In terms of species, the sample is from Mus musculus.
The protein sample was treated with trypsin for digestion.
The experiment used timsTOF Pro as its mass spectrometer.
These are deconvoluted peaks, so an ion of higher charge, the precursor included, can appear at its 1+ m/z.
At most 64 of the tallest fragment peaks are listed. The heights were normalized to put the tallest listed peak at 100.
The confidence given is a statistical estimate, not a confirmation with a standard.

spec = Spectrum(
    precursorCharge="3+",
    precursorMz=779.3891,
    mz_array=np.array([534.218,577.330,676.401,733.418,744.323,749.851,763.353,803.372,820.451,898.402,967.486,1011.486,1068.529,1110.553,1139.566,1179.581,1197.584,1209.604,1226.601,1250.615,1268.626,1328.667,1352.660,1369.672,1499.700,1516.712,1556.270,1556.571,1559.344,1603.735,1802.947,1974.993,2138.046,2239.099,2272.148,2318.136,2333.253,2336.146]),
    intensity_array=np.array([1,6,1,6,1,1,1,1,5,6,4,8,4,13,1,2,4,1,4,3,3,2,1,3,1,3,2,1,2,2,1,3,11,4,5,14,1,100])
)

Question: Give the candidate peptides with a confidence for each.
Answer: PTYGDLNHLVSATM[+15.9949]SGVTTSLR - 99%

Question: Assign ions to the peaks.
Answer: {"534.218": "b5", "577.330": "y5", "676.401": "y6", "733.418": "y7", "744.323": "b7-NH3", "749.851": "b14-H2O(2+)", "820.451": "y8", "898.402": "b8", "967.486": "y9", "1011.486": "b9", "1068.529": "y10", "1110.553": "b10", "1139.566": "y11", "1179.581": "b11-H2O", "1197.584": "b11", "1226.601": "y12", "1250.615": "b12-H2O", "1268.626": "b12", "1369.672": "b13", "1516.712": "b14", "1603.735": "b15", "1802.947": "y17", "1974.993": "y19", "2138.046": "y20", "2239.099": "y21", "2336.146": "precursor"}

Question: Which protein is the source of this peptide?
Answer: Tubulin beta-3 chain (Tubb3, Q9ERD7), residues 220 to 241; the same sequence is also encoded elsewhere (other genes: 1).

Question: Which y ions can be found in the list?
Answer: y5, y6, y7, y8, y9, y10, y11, y12, y17, y19, y20 and y21.

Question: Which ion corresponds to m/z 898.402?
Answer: Peak m/z 898.402 -> b8: the first 8 residues (PTYGDLNH), charge 1+.

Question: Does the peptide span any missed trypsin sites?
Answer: Zero missed sites.